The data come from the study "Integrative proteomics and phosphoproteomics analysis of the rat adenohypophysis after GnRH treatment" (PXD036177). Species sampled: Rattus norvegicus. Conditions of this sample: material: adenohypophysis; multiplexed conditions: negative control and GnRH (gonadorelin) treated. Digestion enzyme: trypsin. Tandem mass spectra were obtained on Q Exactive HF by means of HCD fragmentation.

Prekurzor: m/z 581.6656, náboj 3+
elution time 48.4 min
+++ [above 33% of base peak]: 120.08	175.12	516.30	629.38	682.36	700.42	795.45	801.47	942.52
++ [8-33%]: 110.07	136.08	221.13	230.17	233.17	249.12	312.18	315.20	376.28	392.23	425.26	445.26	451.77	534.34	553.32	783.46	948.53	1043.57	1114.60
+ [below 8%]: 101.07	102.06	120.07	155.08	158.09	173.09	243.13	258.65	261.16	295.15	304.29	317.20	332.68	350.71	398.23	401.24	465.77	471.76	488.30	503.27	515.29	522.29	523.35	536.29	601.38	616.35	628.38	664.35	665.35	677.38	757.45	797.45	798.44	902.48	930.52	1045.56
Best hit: [TMT6plex]-SQALATFLEQLHR
Confidence in the match: firm
Mods: a TMT 6/10/11-plex tag on the N-terminus; Bonds covered: 12 of 12; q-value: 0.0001; Measured neutral mass: 1741.975 Da; Residues the ladder does not order: none
Interpreted peaks: [(101.07, "Imm-Q"), (102.06, "Imm-E"), (110.07, "Imm-H"), (120.08, "Imm-F"), (155.08, "internal AT-H2O"), (158.09, "y1-NH3+"), (173.09, "internal AT"), (175.12, "y1+"), (221.13, "internal TF-CO"), (230.17, "whole tag"), (233.17, "internal FL-CO"), (243.13, "internal LE"), (249.12, "internal TF"), (261.16, "internal FL"), (295.15, "y2-NH3+"), (312.18, "y2+"), (317.20, "b1+"), (332.68, "y5-H2O++"), (398.23, "y6++"), (425.26, "y3+"), (445.26, "b2+"), (471.76, "y7++"), (488.30, "a3+"), (516.30, "b3+"), (522.29, "y8++"), (536.29, "y4-NH3+"), (553.32, "y4+"), (601.38, "a4+"), (629.38, "b4+"), (664.35, "y5-H2O+"), (682.36, "y5+"), (700.42, "b5+"), (783.46, "b6-H2O+"), (795.45, "y6+"), (801.47, "b6+"), (930.52, "b7-H2O+"), (942.52, "y7+"), (948.53, "b7+"), (1043.57, "y8+"), (1114.60, "y9+")]